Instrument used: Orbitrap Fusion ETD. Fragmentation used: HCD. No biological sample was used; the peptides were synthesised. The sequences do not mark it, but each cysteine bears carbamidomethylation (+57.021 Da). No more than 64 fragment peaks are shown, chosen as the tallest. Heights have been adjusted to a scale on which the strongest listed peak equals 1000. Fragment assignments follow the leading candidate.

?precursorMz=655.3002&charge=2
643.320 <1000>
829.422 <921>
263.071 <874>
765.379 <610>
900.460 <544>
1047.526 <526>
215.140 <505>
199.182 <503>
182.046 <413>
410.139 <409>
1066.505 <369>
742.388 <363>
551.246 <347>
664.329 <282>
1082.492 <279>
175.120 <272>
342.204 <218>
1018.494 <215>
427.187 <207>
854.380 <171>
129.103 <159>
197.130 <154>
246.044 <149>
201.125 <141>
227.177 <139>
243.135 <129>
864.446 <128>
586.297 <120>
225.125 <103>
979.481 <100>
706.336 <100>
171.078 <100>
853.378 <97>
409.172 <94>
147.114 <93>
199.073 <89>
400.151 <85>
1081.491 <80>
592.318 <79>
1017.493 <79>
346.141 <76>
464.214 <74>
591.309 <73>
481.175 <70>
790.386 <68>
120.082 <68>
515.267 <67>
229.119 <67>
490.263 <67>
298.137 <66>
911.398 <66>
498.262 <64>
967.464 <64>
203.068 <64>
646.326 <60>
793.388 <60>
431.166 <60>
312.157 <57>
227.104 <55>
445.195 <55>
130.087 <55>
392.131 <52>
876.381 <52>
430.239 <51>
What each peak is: 175.12 (y1 +R); 515.27 (y5); 586.30 (y6 +A); 643.32 (y7 +G); 742.39 (y8 +V); 829.42 (y9 +S); 900.46 (y10 +A); 1047.53 (y11 +F); 263.07 (b2 +DM[+15.9949]); 410.14 (b3 +F); 481.18 (b4 +A); 199.07 (b2-CH4SO); 346.14 (b3-CH4SO); 392.13 (b3-H2O); 120.08 (F immonium)
Match: DM[+15.9949]FASVGAD[-18.0106]GSVR
Confidence in the match: weak, 55%
Competing matches: DM[+15.9949]FASVGADGS[-18.0106]VR (very weak, 35%)
These differ only in where the modification sits.
Neutral mass: 1308.586 Da